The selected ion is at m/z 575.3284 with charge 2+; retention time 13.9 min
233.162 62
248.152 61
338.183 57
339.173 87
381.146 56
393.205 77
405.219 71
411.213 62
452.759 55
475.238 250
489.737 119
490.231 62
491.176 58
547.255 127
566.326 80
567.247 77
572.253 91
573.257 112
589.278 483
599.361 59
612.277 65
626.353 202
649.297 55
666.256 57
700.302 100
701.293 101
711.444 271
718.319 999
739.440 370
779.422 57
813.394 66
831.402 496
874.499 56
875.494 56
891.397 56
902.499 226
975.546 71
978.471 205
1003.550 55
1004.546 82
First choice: TIRPASIYTK
Estimated confidence: 99%
Could also be: none
Precursor mass error: -11.4 ppm | Bonds covered: 5 of 9 | Measured neutral mass: 1148.642 Da | Specificity: one end was not made by the enzyme | Residues the ladder does not order: T1-R3, P4-S6
Identified fragments:
233.162 62 ?
248.152 61 ?
338.183 57 ?
339.173 87 ?
381.146 56 ?
393.205 77 y3-18
405.219 71 ?
411.213 62 y3
452.759 55 ?
475.238 250 ?
489.737 119 ?
490.231 62 ?
491.176 58 ?
547.255 127 ?
566.326 80 parent-18(2+)
567.247 77 ?
572.253 91 ?
573.257 112 ?
589.278 483 ?
599.361 59 ?
612.277 65 ?
626.353 202 b6
649.297 55 ?
666.256 57 ?
700.302 100 ?
701.293 101 ?
711.444 271 a7
718.319 999 ?
739.440 370 b7
779.422 57 y7
813.394 66 ?
831.402 496 ?
874.499 56 a8
875.494 56 ?
891.397 56 ?
902.499 226 b8
975.546 71 a9
978.471 205 ?
1003.550 55 b9
1004.546 82 ?

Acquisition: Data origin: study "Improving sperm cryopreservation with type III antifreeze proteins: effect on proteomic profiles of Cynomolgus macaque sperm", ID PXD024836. Conditions of this sample: organism: Macaca fascicularis; material: sperm. The enzyme used for digestion was trypsin. Instrument used: timsTOF Pro.